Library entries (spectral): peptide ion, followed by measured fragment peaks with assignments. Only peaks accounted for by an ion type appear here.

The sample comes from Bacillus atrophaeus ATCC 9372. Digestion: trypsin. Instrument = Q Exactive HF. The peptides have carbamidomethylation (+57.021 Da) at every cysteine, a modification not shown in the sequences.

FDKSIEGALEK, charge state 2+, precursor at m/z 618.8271
1089.576 ... 59 y10, 1072.526 ... 35 b10-H2O, 974.550 ... 115 y9, 961.494 ... 49 b9, 846.456 ... 727 y8, 828.443 ... 69 y8-H2O
759.425 ... 278 y7, 720.352 ... 39 b6, 646.339 ... 246 y6, 628.330 ... 30 y6-H2O, 609.818 ... 75 precursor-H2O++, 573.299 ... 44 b5-H2O
545.293 ... 95 y10++, 536.287 ... 38 y10-H2O++, 517.297 ... 225 y5, 487.777 ... 304 y9++, 479.767 ... 60 y9-NH3++ M+1, 479.261 ... 50 y9-NH3++
478.228 ... 97 b4, 391.195 ... 41 b3, 389.239 ... 113 y3, 373.186 ... 68 b3-H2O, 371.194 ... 34 internal-IEGA, 276.155 ... 99 y2
263.102 ... 107 b2, 258.144 ... 128 y2-H2O, 244.129 ... 167 internal-DK, 243.134 ... 42 internal-IE, 235.107 ... 90 a2, 215.138 ... 27 internal-IE-CO
147.113 ... 269 y1, 130.086 ... 119 y1-NH3, 129.102 ... 1000 y1-H2O, 120.081 ... 338 imm. F, 102.055 ... 44 imm. E, 101.108 ... 29 imm. K
86.097 ... 182 imm. L/I
Confidence in the match: 0.99

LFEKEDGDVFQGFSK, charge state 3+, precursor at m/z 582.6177
1228.530 ... 163 y11, 1099.499 ... 161 y10, 1033.482 ... 287 b9, 984.466 ... 112 y9, 934.413 ... 733 b8, 916.396 ... 116 b8-H2O
816.879 ... 160 y14++, 812.424 ... 208 y7, 807.868 ... 49 y14-H2O++, 762.360 ... 59 b6, 744.358 ... 70 b6-H2O, 734.836 ... 128 y13-NH3++
734.338 ... 78 y13-H2O++, 713.361 ... 1000 y6, 678.821 ... 198 y12++, 647.335 ... 71 b5, 629.330 ... 55 b5-H2O, 566.290 ... 401 y5
549.265 ... 511 y5-NH3, 548.282 ... 121 y5-H2O, 534.251 ... 69 internal-FEKE, 438.234 ... 628 y4, 381.212 ... 138 y3, 357.181 ... 83 y6++
333.153 ... 111 internal-FQG, 277.119 ... 43 internal-FE, 276.134 ... 173 internal-FQ, 261.160 ... 155 b2, 234.144 ... 356 y2, 233.164 ... 647 a2
216.133 ... 57 y2-H2O, 147.112 ... 121 y1, 130.086 ... 85 y1-NH3, 129.102 ... 399 y1-H2O
Confidence in the match: 0.99